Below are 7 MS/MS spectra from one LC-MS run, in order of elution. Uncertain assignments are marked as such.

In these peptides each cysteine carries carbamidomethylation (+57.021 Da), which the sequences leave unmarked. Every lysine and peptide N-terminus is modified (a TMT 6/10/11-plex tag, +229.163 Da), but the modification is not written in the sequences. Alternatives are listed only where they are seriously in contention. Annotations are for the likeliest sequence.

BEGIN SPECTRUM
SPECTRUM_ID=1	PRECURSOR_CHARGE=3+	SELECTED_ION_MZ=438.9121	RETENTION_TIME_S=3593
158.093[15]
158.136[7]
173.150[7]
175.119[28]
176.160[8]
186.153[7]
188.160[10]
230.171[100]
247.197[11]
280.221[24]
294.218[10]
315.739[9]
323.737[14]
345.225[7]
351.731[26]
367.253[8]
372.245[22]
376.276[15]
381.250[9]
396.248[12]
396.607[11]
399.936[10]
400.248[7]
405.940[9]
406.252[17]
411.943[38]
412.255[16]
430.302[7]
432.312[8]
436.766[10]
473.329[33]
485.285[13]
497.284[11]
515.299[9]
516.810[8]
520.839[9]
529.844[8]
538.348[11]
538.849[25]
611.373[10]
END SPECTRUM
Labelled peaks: y1 at 175.119; y3 at 345.225; b1²⁺ at 294.218; b2²⁺ at 351.731; y1-NH3 at 158.093; y5-H3PO4 at 515.299; b4-H3PO4²⁺ at 436.766; precursor-H3PO4³⁺ at 406.252; tag ion at 230.171
Shortlist:
1) KDST(ph)LGR (0.25)
2) KDS(ph)TLGR (0.20)
Measured neutral mass: 1313.714 Da

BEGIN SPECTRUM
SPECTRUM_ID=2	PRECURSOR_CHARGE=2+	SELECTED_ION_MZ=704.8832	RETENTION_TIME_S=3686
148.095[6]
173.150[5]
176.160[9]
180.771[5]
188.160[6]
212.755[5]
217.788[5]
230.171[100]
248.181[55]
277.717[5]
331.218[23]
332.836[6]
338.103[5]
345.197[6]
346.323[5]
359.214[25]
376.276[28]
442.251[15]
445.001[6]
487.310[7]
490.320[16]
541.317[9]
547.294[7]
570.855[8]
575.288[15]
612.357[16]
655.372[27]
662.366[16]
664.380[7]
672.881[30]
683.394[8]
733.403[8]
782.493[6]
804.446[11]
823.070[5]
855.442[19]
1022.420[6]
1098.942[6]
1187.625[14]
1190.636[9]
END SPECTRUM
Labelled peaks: y1 at 376.276; y2 at 490.320; y4 at 662.366; y5 at 733.403; y6 at 804.446; b1 at 359.214; b2-CH4SO at 442.251; b3-CH4SO at 541.317; b4-CH4SO at 612.357; b5-CH4SO at 683.394; b7-CH4SO at 855.442; a1 at 331.218; precursor-CH4SO²⁺ at 672.881; tag ion at 230.171
Shortlist:
1) EM(ox)VAAGDNK (0.85)
Protein: Glutaminase kidney isoform, mitochondrial (Gls, D3Z7P3)
Measured neutral mass: 1407.752 Da
Residues whose order the peaks leave open: M2-V3, G6-D7

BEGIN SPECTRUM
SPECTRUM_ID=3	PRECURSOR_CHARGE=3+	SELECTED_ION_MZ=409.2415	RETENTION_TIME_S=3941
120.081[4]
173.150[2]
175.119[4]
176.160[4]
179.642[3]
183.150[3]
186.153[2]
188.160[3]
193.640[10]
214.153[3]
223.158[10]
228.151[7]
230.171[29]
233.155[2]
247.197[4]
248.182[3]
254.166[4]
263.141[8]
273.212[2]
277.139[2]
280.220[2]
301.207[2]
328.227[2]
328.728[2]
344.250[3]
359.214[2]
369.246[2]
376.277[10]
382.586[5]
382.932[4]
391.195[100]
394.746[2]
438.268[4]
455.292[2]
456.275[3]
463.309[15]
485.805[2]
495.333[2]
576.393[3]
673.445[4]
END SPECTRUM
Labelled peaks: no ion series assigned
Shortlist: not identified
Measured neutral mass: 1224.703 Da

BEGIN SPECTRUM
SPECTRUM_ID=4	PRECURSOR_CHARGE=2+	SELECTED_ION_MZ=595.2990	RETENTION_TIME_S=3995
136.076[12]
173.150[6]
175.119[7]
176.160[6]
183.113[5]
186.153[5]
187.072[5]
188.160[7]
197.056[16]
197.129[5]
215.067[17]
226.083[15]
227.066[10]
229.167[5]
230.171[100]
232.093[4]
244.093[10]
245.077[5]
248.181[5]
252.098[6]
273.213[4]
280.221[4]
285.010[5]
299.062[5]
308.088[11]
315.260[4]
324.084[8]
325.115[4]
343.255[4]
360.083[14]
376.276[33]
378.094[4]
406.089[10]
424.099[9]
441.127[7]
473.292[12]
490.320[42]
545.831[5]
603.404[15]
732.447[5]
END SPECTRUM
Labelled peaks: no ion series assigned
Shortlist: none found
Measured neutral mass: 1188.583 Da

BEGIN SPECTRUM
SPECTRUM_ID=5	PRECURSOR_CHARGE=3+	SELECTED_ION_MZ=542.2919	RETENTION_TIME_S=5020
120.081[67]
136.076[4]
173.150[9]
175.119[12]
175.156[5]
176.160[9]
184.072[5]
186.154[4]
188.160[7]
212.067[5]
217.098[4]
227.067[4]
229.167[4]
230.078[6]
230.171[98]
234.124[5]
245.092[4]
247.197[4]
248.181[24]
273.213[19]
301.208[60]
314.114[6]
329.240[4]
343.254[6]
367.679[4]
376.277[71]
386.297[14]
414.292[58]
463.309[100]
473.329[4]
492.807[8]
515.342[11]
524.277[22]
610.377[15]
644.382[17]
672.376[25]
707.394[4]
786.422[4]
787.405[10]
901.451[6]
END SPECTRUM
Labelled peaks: no ion series assigned
Shortlist: not identified
Measured neutral mass: 1623.854 Da

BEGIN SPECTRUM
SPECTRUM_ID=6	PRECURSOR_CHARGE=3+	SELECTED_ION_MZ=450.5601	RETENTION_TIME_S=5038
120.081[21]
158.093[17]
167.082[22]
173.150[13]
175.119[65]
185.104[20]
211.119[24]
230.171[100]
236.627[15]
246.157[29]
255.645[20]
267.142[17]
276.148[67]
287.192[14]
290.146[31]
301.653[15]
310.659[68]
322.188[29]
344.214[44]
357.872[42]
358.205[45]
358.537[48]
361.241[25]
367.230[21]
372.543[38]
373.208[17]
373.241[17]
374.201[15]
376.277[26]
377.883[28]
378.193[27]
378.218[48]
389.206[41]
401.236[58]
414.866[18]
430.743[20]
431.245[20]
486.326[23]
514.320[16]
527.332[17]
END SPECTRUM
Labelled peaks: no ion series assigned
Shortlist: unknown
Measured neutral mass: 1348.658 Da

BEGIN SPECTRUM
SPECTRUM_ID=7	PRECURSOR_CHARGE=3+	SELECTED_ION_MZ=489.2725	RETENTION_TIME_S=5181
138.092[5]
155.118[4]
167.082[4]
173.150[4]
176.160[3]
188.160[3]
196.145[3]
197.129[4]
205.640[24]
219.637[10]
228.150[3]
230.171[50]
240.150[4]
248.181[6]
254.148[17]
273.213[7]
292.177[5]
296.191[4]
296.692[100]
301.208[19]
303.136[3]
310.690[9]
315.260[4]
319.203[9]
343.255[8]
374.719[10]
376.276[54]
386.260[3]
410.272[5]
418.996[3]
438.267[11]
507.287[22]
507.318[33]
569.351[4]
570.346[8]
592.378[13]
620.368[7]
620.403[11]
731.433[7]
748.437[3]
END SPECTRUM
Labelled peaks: y1 at 376.276; y2 at 507.318; y3 at 620.403; b1 at 301.208; b2 at 438.267; b2²⁺ at 219.637; b3²⁺ at 303.136; y4-NH3 at 731.433; b3-H3PO4 at 507.287; b3-H3PO4²⁺ at 254.148; b4-H3PO4 at 620.368; b4-H3PO4²⁺ at 310.690; b5-H3PO4 at 748.437; b5-H3PO4²⁺ at 374.719; a1 at 273.213; a2 at 410.272; tag ion at 230.171
Shortlist:
1) AHS(ph)IQIMK (0.95)
Protein: Large ribosomal subunit protein eL20 (Rpl18a, P62717)
Measured neutral mass: 1464.796 Da
Residues whose order the peaks leave open: I4-Q5

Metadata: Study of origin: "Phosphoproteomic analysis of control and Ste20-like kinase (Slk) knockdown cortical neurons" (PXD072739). Sample: Mus musculus. Experimental condition: material: cultured cortical neurons; time: 14-15 days in vitro; medium: Basal Medium Eagle with B-27, FBS, glucose, L-glutamine; extract: phosphopeptide enrichment; mixed conditions: control vector (channels 126-128C) and Slk knockdown shRNA (channels 129N-131). Proteins were subjected to digestion with trypsin. Instrument used: Q Exactive. Fragmentation used: HCD.